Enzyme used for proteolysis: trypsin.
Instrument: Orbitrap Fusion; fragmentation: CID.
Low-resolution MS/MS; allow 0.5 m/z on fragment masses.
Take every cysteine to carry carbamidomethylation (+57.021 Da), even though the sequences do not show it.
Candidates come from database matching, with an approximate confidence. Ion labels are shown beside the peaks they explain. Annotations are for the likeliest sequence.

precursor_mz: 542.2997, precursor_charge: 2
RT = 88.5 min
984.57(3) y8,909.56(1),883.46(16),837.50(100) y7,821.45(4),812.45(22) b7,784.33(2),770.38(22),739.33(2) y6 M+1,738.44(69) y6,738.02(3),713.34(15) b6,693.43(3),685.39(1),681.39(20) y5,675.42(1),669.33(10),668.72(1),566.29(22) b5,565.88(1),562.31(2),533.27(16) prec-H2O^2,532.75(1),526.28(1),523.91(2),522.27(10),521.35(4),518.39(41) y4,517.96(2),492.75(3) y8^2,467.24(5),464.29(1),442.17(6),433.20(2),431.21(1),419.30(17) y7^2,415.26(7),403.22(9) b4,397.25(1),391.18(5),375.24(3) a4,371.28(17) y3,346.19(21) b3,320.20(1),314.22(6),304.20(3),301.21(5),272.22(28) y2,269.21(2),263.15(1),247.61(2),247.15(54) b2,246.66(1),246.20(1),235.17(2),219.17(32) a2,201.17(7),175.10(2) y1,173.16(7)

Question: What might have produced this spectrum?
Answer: VFVGYFVPR
Estimated confidence: 99%

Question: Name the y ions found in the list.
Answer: y1, y2, y3, y4, y5, y6, y7 and y8.

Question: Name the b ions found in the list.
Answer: b2, b3, b4, b5, b6 and b7.

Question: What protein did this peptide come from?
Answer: Polyadenylate-binding protein (AB1Y20_007523, A0AB34IY51), residues 166 to 174.